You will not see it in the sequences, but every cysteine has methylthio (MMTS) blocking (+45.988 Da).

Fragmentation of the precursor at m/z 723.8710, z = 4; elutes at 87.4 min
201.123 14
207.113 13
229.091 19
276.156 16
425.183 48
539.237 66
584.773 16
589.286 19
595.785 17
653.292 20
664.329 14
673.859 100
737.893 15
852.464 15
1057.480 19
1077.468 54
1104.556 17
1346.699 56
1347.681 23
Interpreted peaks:
276.156: y2
425.183: b7 2+
539.237: b9 2+
595.785: b10 2+
653.292: b11 2+
664.329: y5
673.859: y11 2+
737.893: y12 2+
1077.468: b9
1346.699: y11
Putative peptide: NDHRNPDLDIDLKPSTQIRPYQEK
P(correct): 0.90
PTMs: none; Explained intensity: 73%; Source protein: General transcription and DNA repair factor IIH helicase/translocase subunit XPB/SSL2 (SSL2, Q00578); Observed mass: 2891.455 Da; Order not fixed by the main ion series: N1-D7, L8-D9, P14-R19, P20-Q22, E23-K24

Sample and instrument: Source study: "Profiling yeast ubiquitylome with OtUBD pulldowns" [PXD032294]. Organism of origin: Saccharomyces cerevisiae. Sample details: material: whole cell lysate, affinity pulldown eluate; medium: YPD; time: mid-exponential phase. Proteolysis was carried out with trypsin. The measurements were made on Q Exactive.